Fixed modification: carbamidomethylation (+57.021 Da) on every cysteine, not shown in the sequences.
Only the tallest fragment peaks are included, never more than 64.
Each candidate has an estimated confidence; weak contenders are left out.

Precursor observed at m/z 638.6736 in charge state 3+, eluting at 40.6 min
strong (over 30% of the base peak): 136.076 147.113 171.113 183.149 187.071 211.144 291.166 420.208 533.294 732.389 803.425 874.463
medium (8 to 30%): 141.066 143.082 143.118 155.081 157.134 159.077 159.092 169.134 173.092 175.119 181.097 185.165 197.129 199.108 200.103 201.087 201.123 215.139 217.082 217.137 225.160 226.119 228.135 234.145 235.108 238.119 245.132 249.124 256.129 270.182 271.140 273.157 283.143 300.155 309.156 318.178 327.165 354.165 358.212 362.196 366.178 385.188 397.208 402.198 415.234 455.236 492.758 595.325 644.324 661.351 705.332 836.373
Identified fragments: 147.113 y1 | 234.145 y2 | 291.166 y3 | 420.208 y4 | 533.294 y5 | 661.351 y6 | 732.389 y7 | 803.425 y8 | 874.463 y9 | 187.071 b2 | 300.155 b3 | 397.208 b4 | 273.157 y3-H2O | 402.198 y4-H2O | 644.324 y6-NH3 | 492.758 y10-H2O(2+) | 159.077 a2 | 238.119 int GPT-H2O | 256.129 int GPT | 271.140 int QAA | 309.156 int PTQ-H2O | 327.165 int PTQ | 358.212 int PIF | 415.234 int PIFG
Candidate sequences: {"ADLPIFGPTQAAAQLEGSK": "99%"}
PTMs: none | Calculated mass: 1912.9894 Da | Error: +5.0 ppm | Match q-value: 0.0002 | Protein: Phosphoribosylamine--glycine ligase (purD, A0ABR9Z9J2) | Protein positions: 87-105 | Taxon: Vibrio anguillarum | Neutral mass: 1912.999 Da | Residues the ladder does not order: A1-D2, I5-Q10

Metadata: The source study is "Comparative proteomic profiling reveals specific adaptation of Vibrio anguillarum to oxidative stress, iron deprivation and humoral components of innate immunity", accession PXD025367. The sample derives from Vibrio anguillarum. Enzyme: trypsin. MS/MS on Q Exactive, fragmentation by HCD.